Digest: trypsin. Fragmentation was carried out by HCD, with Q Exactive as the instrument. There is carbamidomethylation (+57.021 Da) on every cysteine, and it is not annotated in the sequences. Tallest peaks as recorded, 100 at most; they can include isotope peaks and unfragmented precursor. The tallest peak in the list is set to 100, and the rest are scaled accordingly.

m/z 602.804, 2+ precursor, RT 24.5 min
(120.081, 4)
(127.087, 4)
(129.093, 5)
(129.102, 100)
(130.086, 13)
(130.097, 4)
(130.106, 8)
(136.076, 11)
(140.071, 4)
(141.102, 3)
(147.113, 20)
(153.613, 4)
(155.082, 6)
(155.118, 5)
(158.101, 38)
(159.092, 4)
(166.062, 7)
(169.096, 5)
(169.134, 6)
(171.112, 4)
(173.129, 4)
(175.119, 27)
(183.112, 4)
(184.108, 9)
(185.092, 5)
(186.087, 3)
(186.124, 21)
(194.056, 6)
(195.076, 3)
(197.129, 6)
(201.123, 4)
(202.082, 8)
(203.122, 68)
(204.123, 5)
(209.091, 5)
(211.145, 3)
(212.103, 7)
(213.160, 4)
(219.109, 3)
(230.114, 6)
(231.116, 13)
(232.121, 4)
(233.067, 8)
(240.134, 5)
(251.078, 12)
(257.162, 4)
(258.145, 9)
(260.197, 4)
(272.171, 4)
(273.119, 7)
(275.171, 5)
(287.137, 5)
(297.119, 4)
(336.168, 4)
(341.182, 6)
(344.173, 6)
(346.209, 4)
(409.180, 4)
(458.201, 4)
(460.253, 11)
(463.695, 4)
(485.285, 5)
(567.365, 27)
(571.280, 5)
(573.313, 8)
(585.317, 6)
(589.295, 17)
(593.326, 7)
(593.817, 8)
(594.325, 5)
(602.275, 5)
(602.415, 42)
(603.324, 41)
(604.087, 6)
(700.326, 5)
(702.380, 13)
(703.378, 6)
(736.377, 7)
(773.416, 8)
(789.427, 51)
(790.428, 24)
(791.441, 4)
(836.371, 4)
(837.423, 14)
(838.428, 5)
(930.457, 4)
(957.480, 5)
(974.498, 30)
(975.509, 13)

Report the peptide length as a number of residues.
Residue count: 11.

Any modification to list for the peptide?
No modification to report.

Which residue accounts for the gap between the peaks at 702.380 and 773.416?
The match is alanine (A): gap 71.036, residue mass 71.037.

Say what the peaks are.
147.113 (y1), 275.171 (y2), 346.209 (y3), 460.253 (y4), 589.295 (y5), 702.380 (y6), 773.416 (y7), 974.498 (y9), 231.116 (b2), 129.102 (y1-H2O), 130.086 (y1-NH3), 257.162 (y2-H2O), 258.145 (y2-NH3), 571.280 (y5-H2O), 203.122 (a2), 273.119 (internal SNA), 130.106 (y1-H2O iso1), 204.123 (a2 iso1), 232.121 (b2 iso1), 703.378 (y6 iso1), 975.509 (y9 iso1)

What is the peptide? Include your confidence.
{"MVSNAIENAQK": 0.99}

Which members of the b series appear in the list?
b2.

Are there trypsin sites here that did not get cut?
Zero.